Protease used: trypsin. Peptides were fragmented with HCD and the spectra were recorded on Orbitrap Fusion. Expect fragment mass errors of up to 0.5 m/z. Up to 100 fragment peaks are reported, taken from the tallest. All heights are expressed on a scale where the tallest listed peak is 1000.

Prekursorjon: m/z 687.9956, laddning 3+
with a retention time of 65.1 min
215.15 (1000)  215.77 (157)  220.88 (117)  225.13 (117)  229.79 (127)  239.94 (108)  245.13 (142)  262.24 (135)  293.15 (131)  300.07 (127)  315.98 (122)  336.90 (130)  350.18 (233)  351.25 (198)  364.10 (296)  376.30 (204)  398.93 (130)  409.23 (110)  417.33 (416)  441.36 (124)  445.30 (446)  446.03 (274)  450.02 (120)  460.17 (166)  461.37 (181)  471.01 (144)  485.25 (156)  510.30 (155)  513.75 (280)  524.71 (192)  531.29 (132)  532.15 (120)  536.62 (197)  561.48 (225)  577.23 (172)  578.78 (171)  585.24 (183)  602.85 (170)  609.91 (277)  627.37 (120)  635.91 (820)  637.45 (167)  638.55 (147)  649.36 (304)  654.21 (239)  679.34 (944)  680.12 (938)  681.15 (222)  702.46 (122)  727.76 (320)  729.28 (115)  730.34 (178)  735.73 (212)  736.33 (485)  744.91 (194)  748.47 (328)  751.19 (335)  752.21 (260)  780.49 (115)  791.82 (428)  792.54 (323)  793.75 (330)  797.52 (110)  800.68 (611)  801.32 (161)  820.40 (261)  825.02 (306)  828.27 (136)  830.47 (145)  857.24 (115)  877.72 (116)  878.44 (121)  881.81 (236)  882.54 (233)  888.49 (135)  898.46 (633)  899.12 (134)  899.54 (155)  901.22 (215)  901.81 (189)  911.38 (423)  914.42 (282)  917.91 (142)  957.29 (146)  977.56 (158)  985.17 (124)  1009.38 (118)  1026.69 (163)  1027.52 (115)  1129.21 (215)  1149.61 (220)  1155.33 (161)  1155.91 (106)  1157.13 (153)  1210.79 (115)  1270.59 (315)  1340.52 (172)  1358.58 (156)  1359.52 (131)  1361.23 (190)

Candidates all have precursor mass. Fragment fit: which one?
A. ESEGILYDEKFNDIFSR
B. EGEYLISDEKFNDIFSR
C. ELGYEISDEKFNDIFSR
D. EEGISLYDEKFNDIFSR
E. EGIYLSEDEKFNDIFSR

C, i.e. ELGYEISDEKFNDIFSR. b and y ions matched in the spectrum: 16 for A, 18 for B, 20 for C, 16 for D and 18 for E.

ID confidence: high, 99%
Interpreted peaks:
* 215.15 = a2
* 225.13 = b2-18
* 245.13 = y2-17
* 262.24 = y2
* 300.07 = b3
* 409.23 = y3
* 445.30 = b8-18(2+) or b4-18
* 513.75 = y8(2+)
* 635.91 = y10(2+)
* 637.45 = y5
* 679.34 = y11(2+)
* 736.33 = y12(2+)
* 751.19 = y6
* 792.54 = b7
* 800.68 = y13(2+)
* 898.46 = y7
* 901.22 = b15(2+)
* 1026.69 = y8
* 1027.52 = y8 iso1
* 1270.59 = y10